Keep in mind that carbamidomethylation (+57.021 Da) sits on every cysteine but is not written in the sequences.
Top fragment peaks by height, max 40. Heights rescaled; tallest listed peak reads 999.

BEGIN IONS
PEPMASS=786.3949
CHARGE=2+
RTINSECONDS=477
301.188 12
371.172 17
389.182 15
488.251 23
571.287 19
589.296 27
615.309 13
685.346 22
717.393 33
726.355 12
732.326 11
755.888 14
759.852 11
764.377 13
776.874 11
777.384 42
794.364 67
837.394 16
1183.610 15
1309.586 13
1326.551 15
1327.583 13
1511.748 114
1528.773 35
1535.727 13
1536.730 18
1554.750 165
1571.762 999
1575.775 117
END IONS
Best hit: none found
Neutral mass: 1570.775 Da

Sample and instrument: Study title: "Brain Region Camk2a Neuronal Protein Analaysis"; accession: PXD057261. Origin (species): Mus musculus. Cleaved with trypsin. The peptides were measured on timsTOF Pro.